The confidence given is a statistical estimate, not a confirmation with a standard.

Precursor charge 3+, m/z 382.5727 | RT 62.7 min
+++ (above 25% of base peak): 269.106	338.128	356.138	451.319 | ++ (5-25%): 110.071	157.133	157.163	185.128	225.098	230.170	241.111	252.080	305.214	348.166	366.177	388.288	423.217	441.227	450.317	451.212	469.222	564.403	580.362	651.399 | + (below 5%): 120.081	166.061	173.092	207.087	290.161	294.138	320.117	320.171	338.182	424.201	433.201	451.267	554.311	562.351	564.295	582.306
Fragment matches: 451.319 is y1 | 564.403 is y2 | 269.106 is b2 | 356.138 is b3 | 469.222 is b4 | 582.306 is b5 | 338.128 is b3-H2O | 451.212 is b4-H2O | 564.295 is b5-H2O | 241.111 is a2 | 441.227 is a4 | 554.311 is a5 | 207.087 is HS-H2O internal | 225.098 is HS internal | 320.171 is HSL-H2O internal | 338.182 is HSL internal | 451.267 is HSLL internal | 110.071 is H immonium | 305.214 is intact tag
Call: MHSLLIK(+304.21) (confidence 98%)
PTMs: a TMTpro tag on K7 | Chemical formula: C46[13C]7H93N11[15N]2O12S | Mass error: -0.0 ppm | Share of listed intensity explained: 72% | Bond coverage: 5 of 6 | Order not fixed by the main ion series: M1-H2

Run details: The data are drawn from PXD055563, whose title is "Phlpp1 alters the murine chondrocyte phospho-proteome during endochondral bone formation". The sample comes from Mus musculus. Enzymatic digestion was performed using trypsin. These spectra were measured on Orbitrap Fusion Lumos.